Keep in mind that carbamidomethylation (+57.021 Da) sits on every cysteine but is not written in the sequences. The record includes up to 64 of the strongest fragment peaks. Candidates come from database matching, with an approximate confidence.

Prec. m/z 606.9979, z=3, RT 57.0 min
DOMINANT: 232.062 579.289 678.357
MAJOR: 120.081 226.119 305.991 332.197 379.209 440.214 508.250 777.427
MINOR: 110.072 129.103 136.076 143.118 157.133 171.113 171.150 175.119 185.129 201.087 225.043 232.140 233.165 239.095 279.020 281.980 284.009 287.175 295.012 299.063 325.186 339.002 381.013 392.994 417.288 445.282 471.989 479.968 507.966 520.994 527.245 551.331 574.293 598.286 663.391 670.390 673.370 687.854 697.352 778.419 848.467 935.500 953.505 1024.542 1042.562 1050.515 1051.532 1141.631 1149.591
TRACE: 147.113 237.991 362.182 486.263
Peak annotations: immonium F (120.08), internal-AV-28 (143.12), a2 (157.13), internal-AV (171.11), y1 (175.12), b2 (185.13), internal-AE (201.09), internal-PQ (226.12), y2 (232.14), internal-PQV (325.19), b3 (332.20), y3-17 (362.18), y3 (379.21), a4 (417.29), internal-PQVD (440.21), b4 (445.28), y4 (508.25), internal-PQVDS (527.25), y5 (579.29), internal-PQVDSA (598.29), b6 (670.39), y6 (678.36), y13(2+) (687.85), y7 (777.43), y8 (848.47), y9 (935.50), b9-18 (953.51), b10-18 (1024.54), b10 (1042.56), y10 (1050.52), b11 (1141.63), y11 (1149.59)
Likeliest peptide: LAFLPQVDSAVVAEFGR (99%)
PTMs: none; Formula: C84H131N21O24; Calculated mass: 1817.9676 Da; Mass error: +2.4 ppm; Cleavages seen: 14 of 16; Source protein: COMM domain-containing protein 2 (COMMD2, Q86X83); Residues: 13-29; Taxon: Homo sapiens; Observed mass: 1817.972 Da; Order not fixed by the main ion series: L1-A2, P5-Q6

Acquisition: Organism: Homo sapiens. Tandem mass spectra were obtained by HCD.